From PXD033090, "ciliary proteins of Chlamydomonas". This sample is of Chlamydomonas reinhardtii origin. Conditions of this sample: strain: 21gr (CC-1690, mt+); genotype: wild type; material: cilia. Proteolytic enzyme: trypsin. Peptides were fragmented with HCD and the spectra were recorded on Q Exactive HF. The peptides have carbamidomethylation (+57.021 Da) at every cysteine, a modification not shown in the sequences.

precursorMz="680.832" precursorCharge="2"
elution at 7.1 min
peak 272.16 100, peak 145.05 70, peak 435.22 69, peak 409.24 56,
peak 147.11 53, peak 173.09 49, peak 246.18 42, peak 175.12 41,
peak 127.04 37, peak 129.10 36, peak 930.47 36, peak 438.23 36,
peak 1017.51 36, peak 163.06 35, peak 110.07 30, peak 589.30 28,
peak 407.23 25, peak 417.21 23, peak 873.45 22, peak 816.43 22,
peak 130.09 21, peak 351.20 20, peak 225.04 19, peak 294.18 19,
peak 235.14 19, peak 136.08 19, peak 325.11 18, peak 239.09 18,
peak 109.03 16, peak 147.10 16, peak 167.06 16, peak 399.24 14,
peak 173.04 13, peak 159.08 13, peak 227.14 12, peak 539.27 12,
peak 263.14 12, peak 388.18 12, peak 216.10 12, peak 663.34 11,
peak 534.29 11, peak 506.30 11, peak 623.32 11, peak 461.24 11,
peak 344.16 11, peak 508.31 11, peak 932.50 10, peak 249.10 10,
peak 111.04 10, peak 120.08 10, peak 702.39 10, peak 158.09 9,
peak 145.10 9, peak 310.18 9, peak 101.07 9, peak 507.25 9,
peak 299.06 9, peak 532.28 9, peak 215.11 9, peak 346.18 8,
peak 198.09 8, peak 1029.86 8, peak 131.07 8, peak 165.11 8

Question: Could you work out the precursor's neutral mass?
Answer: In daltons, 1359.649, from (m/z − 1.00728) × 2.

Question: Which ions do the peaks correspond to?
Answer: y1-17 158.09 | b2 159.08 | y1 175.12 | b3-18 198.09 | b3 216.10 | b5 344.16 | y5 461.24 | y6 532.28 | y7 589.30 | y8 702.39 | y10 816.43 | y11 873.45 | y12 930.47 | y13 1017.51

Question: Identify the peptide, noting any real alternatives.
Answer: TGGGASGGGGLGAGGTAR [confident]

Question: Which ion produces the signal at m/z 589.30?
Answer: mz=589.30; ion=y7; description=the last 7 residues (GAGGTAR), charge 1+